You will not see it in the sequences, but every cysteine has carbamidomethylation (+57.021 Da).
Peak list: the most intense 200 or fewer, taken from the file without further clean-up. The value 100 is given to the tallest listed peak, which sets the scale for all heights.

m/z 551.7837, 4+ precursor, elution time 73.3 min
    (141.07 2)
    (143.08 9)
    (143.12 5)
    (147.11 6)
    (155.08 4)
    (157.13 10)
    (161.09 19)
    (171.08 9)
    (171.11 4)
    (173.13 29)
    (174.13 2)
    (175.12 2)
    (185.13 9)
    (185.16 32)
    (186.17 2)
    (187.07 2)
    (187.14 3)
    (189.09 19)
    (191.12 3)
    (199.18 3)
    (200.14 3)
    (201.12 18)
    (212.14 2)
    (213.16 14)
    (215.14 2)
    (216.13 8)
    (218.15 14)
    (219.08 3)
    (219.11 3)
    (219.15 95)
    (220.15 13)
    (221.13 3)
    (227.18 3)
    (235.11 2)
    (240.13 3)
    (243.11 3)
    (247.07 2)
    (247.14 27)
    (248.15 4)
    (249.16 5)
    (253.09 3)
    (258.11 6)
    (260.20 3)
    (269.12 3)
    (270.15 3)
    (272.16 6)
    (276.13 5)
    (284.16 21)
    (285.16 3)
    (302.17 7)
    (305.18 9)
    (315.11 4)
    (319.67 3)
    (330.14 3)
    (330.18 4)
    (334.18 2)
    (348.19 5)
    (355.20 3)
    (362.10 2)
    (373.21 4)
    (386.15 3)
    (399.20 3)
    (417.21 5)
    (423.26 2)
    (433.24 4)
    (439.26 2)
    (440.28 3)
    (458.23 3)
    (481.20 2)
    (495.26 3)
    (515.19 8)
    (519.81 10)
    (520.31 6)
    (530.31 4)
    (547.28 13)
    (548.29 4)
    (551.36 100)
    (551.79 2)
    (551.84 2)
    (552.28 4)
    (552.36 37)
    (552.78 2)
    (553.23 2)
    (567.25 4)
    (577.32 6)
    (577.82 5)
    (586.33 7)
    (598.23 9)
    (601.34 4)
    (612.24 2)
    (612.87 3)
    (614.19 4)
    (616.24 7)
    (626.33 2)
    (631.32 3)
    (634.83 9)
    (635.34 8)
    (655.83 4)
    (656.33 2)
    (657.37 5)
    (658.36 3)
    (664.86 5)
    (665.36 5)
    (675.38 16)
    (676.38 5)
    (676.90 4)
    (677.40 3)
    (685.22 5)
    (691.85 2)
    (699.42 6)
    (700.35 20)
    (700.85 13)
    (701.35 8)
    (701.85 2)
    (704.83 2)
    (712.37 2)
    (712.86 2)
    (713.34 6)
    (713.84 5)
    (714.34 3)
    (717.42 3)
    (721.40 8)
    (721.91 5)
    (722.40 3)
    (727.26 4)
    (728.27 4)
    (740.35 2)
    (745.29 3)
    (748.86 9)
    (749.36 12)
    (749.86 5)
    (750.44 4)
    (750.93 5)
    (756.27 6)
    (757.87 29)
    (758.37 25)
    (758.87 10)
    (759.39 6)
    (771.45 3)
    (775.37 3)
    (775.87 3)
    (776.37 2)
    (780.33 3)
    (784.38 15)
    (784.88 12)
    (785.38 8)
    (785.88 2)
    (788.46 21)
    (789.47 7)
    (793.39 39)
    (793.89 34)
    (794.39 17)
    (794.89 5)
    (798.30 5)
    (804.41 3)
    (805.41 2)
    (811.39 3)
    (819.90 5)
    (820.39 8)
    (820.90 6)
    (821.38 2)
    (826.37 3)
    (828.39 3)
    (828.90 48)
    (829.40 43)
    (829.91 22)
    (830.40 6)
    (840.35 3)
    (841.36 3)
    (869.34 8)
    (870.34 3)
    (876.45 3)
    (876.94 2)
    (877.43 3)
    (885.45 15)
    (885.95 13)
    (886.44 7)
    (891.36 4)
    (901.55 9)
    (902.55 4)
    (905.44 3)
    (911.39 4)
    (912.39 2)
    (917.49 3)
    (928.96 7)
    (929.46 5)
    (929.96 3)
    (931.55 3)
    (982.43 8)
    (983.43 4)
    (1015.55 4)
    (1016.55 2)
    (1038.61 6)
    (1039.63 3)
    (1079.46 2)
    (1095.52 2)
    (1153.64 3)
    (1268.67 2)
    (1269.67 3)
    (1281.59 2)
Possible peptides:
1. FVTSLAADMDDHILKNQSKA | secure, 99%
Modifications: none
Monoisotopic mass: 2203.0943 Da
Error: +5.2 ppm
Intensity explained: 61%
Bond coverage: 17 of 19
Protein match: (thale cress) hypothetical protein (At1g14950, A0A178W9B3)
Neutral mass: 2203.106 Da
Ion assignments:
  143.08 int. AA
  157.13 int. LA-CO
  161.09 int. TS-CO
  171.08 int. TS-H2O
  185.13 int. LA
  187.07 int. AD
  189.09 int. TS
  199.18 int. IL-CO
  200.14 y2-H2O
  201.12 y2-NH3
  216.13 int. SK
  218.15 y2
  219.08 int. DM-CO
  219.15 a2
  220.15 a2 13C
  227.18 int. IL
  243.11 int. NQ
  247.07 int. DM
  247.14 b2
  248.15 b2 13C
  253.09 int. DH
  258.11 int. AAD
  272.16 int. SLA
  284.16 int. TSL-H2O
  285.16 int. TSL-H2O 13C
  302.17 int. TSL
  305.18 y3
  330.14 int. NQS
  330.18 b3-H2O
  348.19 b3
  362.10 int. DMD
  373.21 int. TSLA
  417.21 b4-H2O
  433.24 y4
  458.23 int. KNQS
  481.20 int. DDHI
  519.81 y9 2+
  520.31 y9 2+ 13C
  547.28 y5
  577.32 y10 2+
  577.82 y10 2+ 13C
  601.34 b6-H2O
  626.33 y11-NH3 2+
  634.83 y11 2+
  635.34 y11 2+ 13C
  657.37 y6-H2O
  675.38 y6
  676.38 y6 13C
  691.85 y12-NH3 2+
  700.35 y12 2+
  700.85 y12 2+ 13C
  701.35 y12 2+ 13C2
  701.85 y12 2+ 13C3
  748.86 y13-H2O 2+
  749.36 y13-NH3 2+
  749.86 y13-NH3 2+ 13C
  757.87 y13 2+
  758.37 y13 2+ 13C
  784.38 y14-H2O 2+
  784.88 y14-H2O 2+ 13C
  785.38 y14-H2O 2+ 13C2
  785.88 y14-H2O 2+ 13C3
  788.46 y7
  789.47 y7 13C
  793.39 y14 2+
  793.89 y14 2+ 13C
  794.39 y14 2+ 13C2
  794.89 y14 2+ 13C3
  819.90 y15-H2O 2+
  820.39 y15-NH3 2+
  820.90 y15-NH3 2+ 13C
  828.90 y15 2+
  829.40 y15 2+ 13C
  829.91 y15 2+ 13C2
  876.45 y16-H2O 2+
  876.94 y16-NH3 2+
  877.43 b16-H2O 2+
  885.45 y16 2+
  885.95 y16 2+ 13C
  886.44 y16 2+ 13C2
  901.55 y8
  902.55 y8 13C
  928.96 y17 2+
  929.46 y17 2+ 13C
  929.96 y17 2+ 13C2
  1038.61 y9
  1268.67 y11
  1269.67 y11 13C

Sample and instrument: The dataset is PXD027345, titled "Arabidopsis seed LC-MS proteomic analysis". The sample analysed here came from Arabidopsis thaliana. The study follows total protein levels in Arabidopsis seeds at five physiological stages of germination: dry seed and 6, 26, 48 and 72 hours after imbibition, each in three biological replicates. The proteome was compared with total and polysome-associated mRNA from the same extracts to test whether changes in polysome association precede changes in protein abundance. Freeze-dried seeds extracted in Tris/sucrose/KCl/MgCl2 buffer with cycloheximide and chloramphenicol; chloroform/methanol precipitation; tryptic digest; Oasis HLB SPE cleanup; nanoAcquity 2-D UPLC coupled to Q Exactive HF. Sample details: strain: Columbia-0; material: germinating seeds; genotype: wild type; extract: total protein, chloroform/methanol precipitation, tryptic digest. Digestion of the proteins employed trypsin. Instrument and fragmentation method: Q Exactive HF, HCD.